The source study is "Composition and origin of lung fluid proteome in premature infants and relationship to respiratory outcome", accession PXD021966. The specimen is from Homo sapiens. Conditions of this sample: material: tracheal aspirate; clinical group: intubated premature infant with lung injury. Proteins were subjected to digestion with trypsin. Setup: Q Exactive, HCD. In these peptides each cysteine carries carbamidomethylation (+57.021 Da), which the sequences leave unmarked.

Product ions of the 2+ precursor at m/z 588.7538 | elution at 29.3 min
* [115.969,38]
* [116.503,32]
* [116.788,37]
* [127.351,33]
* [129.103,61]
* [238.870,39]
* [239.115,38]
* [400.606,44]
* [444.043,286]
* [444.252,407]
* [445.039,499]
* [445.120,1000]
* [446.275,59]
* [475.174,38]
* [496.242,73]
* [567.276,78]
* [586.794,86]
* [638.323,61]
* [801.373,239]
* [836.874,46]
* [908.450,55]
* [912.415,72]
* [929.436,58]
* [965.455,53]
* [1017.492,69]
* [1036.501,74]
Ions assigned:
* 129.103 = y1-H2O
* 496.242 = y4
* 567.276 = y5
* 638.323 = y6
* 801.373 = y7
* 912.415 = y8-NH3
* 929.436 = y8
Candidate peptides:
1. CSQYAAYGEK: 99%
Modified residues: only the fixed ones
Molecular formula: C50H73N13O18S
Bond coverage: 5 of 9
Protein match: Vitamin D-binding protein (GC, P02774)
Residues: 220-229
Observed mass: 1175.493 Da
Residues whose order the peaks leave open: C1-S2, Y7-K10